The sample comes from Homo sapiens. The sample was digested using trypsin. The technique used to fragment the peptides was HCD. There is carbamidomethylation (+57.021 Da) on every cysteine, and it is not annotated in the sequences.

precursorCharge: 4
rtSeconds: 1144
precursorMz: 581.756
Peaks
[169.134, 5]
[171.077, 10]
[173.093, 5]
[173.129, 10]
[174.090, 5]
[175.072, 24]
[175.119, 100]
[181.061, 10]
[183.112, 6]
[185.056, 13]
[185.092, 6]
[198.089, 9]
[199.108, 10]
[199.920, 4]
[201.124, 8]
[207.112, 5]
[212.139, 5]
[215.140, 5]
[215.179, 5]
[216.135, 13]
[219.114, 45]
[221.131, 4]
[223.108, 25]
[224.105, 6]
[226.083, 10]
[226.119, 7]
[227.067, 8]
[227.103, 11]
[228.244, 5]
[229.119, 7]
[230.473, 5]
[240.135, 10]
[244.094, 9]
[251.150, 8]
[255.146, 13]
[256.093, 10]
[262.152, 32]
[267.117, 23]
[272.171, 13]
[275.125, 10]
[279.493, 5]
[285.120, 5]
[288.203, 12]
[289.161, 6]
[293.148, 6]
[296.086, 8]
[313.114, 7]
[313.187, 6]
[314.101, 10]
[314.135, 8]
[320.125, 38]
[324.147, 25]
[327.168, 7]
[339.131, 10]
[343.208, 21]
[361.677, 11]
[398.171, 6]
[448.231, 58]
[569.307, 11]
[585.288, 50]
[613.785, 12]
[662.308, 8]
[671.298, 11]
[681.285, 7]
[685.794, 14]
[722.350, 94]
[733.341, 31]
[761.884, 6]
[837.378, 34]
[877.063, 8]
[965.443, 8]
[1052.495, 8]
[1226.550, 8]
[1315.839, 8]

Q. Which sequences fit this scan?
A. SSYMQDSAIDSSSKDHHWSR (firm, 99%)

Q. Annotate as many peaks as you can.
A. y1+ = 175.119, y2+ = 262.152, y3+ = 448.231, y4+ = 585.288, y4++ = 293.148, y5+ = 722.350, y5++ = 361.677, y6+ = 837.378, y8+ = 1052.495, y10+ = 1226.550, y10++ = 613.785, y11++ = 671.298, b2+ = 175.072, b3-H2O+ = 320.125, int(ID-CO) = 201.124, int(SK) = 216.135, int(ID) = 229.119, int(QD) = 244.094, int(HH) = 275.125, int(HW) = 324.147